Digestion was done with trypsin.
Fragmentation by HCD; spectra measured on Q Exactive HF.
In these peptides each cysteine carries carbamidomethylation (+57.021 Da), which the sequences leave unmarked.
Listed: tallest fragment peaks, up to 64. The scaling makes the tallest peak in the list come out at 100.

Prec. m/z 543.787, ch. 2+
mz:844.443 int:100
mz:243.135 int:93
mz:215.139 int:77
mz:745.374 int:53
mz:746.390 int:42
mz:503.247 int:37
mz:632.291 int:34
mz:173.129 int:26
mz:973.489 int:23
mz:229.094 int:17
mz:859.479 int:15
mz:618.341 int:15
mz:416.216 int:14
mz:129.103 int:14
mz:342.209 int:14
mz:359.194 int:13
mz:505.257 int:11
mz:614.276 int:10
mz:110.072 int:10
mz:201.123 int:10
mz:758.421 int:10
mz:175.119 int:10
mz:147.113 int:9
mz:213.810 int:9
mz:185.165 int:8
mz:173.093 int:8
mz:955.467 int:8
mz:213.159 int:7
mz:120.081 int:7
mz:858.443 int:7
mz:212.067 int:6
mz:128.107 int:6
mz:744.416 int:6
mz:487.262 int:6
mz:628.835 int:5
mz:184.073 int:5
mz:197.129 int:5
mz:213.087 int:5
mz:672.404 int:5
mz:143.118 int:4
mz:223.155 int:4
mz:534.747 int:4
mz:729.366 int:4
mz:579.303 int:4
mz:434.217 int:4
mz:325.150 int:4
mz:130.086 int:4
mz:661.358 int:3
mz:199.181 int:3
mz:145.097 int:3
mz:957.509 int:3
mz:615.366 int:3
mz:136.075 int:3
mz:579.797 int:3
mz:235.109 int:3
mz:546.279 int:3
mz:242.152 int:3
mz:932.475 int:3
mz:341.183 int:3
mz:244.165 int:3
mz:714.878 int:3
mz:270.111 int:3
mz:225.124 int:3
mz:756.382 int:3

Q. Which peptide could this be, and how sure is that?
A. LEVLESGPDK (99%)

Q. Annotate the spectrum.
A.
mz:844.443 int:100 [y8]
mz:243.135 int:93 [b2]
mz:215.139 int:77 [a2]
mz:745.374 int:53 [y7]
mz:746.390 int:42 [?]
mz:503.247 int:37 [y5]
mz:632.291 int:34 [y6]
mz:173.129 int:26 [?]
mz:973.489 int:23 [y9]
mz:229.094 int:17 [?]
mz:859.479 int:15 [?]
mz:618.341 int:15 [?]
mz:416.216 int:14 [y4]
mz:129.103 int:14 [y1-H2O]
mz:342.209 int:14 [?]
mz:359.194 int:13 [y3]
mz:505.257 int:11 [?]
mz:614.276 int:10 [y6-H2O]
mz:110.072 int:10 [?]
mz:201.123 int:10 [?]
mz:758.421 int:10 [?]
mz:175.119 int:10 [?]
mz:147.113 int:9 [y1]
mz:213.810 int:9 [?]
mz:185.165 int:8 [internal VL-CO]
mz:173.093 int:8 [?]
mz:955.467 int:8 [y9-H2O]
mz:213.159 int:7 [internal VL]
mz:120.081 int:7 [?]
mz:858.443 int:7 [?]
mz:212.067 int:6 [?]
mz:128.107 int:6 [?]
mz:744.416 int:6 [?]
mz:487.262 int:6 [?]
mz:628.835 int:5 [?]
mz:184.073 int:5 [?]
mz:197.129 int:5 [?]
mz:213.087 int:5 [internal PD]
mz:672.404 int:5 [?]
mz:143.118 int:4 [?]
mz:223.155 int:4 [?]
mz:534.747 int:4 [?]
mz:729.366 int:4 [?]
mz:579.303 int:4 [?]
mz:434.217 int:4 [?]
mz:325.150 int:4 [?]
mz:130.086 int:4 [y1-NH3]
mz:661.358 int:3 [?]
mz:199.181 int:3 [?]
mz:145.097 int:3 [?]
mz:957.509 int:3 [?]
mz:615.366 int:3 [?]
mz:136.075 int:3 [?]
mz:579.797 int:3 [?]
mz:235.109 int:3 [?]
mz:546.279 int:3 [?]
mz:242.152 int:3 [?]
mz:932.475 int:3 [?]
mz:341.183 int:3 [y3-H2O]
mz:244.165 int:3 [?]
mz:714.878 int:3 [?]
mz:270.111 int:3 [internal GPD]
mz:225.124 int:3 [b2-H2O]
mz:756.382 int:3 [?]